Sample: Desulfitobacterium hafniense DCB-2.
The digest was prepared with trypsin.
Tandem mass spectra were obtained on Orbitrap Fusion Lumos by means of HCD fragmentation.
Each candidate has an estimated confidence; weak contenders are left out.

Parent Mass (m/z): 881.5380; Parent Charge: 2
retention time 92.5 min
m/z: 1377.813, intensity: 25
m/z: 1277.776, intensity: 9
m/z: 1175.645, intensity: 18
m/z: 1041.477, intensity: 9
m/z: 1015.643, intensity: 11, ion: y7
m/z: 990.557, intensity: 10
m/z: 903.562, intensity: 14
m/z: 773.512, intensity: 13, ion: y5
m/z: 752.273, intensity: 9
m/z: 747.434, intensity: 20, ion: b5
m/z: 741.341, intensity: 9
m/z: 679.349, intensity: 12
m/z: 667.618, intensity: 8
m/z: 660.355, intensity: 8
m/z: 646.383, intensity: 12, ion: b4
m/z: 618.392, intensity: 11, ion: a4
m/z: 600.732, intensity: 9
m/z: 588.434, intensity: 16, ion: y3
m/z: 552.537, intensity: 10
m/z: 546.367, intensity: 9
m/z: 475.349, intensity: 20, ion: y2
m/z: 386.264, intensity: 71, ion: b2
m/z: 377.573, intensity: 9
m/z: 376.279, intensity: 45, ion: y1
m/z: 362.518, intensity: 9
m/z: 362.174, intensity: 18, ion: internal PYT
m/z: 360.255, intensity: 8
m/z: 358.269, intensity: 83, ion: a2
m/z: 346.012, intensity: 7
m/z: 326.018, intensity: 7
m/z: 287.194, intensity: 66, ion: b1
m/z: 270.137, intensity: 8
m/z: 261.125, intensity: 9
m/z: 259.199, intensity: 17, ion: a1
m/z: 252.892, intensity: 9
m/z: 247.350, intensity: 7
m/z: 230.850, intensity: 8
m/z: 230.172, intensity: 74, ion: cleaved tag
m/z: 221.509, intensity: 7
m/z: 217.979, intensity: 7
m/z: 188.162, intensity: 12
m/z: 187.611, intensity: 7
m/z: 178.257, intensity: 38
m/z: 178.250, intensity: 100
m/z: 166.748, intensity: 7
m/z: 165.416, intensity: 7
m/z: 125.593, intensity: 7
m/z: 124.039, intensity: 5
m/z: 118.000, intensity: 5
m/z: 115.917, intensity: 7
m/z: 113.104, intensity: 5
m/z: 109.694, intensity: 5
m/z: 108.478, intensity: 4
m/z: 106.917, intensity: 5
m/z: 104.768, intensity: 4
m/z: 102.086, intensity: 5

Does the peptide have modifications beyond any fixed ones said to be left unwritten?
Affirmative: a TMT 6/10/11-plex tag on the N-terminus and a TMT 6/10/11-plex tag on K12.

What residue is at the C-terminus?
K, lysine.

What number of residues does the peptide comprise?
Residues: 12.

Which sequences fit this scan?
1. [TMT6plex]-GVPYTLEGQIVK[TMT6plex] (prob. 99%)